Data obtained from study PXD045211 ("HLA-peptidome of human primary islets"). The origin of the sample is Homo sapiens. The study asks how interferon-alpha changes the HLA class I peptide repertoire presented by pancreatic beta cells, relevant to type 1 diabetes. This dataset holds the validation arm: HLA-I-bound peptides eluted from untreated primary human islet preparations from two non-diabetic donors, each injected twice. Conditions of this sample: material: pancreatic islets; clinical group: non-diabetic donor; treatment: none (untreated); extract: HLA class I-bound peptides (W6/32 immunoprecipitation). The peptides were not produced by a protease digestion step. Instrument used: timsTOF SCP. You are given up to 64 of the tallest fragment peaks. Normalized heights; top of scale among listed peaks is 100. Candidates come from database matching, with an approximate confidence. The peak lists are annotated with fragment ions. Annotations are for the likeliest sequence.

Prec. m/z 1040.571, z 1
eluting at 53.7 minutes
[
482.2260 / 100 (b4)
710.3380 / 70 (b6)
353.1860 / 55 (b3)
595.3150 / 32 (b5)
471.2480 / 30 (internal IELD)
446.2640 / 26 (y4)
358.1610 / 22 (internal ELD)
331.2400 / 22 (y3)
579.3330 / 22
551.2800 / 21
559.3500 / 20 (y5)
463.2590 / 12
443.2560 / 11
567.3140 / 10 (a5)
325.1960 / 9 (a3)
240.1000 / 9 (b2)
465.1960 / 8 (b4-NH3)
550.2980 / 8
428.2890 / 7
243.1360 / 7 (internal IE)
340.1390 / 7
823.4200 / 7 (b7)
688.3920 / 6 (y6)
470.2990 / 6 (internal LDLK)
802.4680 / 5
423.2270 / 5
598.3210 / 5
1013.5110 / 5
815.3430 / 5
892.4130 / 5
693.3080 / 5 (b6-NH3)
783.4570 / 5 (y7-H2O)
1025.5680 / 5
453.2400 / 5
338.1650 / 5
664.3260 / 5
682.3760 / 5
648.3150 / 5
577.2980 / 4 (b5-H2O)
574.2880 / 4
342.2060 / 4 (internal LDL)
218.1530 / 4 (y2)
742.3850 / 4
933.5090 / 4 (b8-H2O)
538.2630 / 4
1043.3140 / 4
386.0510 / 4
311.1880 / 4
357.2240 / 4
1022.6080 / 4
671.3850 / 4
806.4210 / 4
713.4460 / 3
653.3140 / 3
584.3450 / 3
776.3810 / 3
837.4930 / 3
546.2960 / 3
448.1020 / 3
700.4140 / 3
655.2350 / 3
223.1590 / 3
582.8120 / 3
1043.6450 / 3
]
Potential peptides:
#1 [Gln->pyro-Glu]-QQIELDLKA [almost certain, 99%]
PTMs: cyclisation to pyroglutamate on the N-terminus
Calculated mass: 1039.5550 Da
Explained intensity: 68%
Cleavages seen: 6 of 8
Source protein: Eukaryotic initiation factor 4A-I (EIF4A1, P60842)
Residues: 92-100
Organism: Homo sapiens
Observed mass: 1039.564 Da